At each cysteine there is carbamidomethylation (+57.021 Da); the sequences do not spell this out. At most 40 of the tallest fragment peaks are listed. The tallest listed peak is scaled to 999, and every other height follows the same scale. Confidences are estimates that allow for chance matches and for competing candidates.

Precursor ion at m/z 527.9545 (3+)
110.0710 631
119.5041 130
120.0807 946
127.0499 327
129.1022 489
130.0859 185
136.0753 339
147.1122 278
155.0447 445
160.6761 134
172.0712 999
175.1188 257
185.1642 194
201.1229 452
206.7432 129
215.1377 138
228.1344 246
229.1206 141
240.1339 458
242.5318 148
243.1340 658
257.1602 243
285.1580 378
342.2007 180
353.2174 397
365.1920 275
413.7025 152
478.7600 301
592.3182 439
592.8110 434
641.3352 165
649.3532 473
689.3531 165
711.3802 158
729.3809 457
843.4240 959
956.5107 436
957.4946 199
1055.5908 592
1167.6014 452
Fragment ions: 110.07 is immonium H, 120.08 is immonium F, 155.04 is b2-NH3, 172.07 is b2, 175.12 is y1, 201.12 is int EV-CO, 215.14 is int IE-CO, 228.13 is int NI, 229.12 is int EV, 243.13 is int IE, 257.16 is a3, 285.16 is b3, 342.20 is int IEV, 365.19 is y6²⁺, 413.70 is y7-NH3²⁺, 478.76 is y8²⁺, 592.32 is y5, 592.81 is y10²⁺, 649.35 is y11²⁺, 729.38 is y6, 843.42 is y7, 956.51 is y8, 1055.59 is y9, 1167.60 is y10-NH3
Candidates:
1. GNIIEVINHNVGFR: very strong, 99%
Modified residues: none | Elemental formula: C70H112N22O20 | Calculated monoisotopic mass: 1580.8423 Da | Cleavages seen: 9 of 13 | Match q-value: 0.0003 | Protein match: beta-galactosidase (Fjoh_2038, A5FIA3) | Residues: 330-343 | Order taken from the database: G1-N2, N10-F13

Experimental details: The sample under study is from Flavobacterium johnsoniae. Cleavage enzyme: trypsin. Mass spectrometer used: Q Exactive Plus. The software merged each recognised isotope cluster into one peak at charge 1.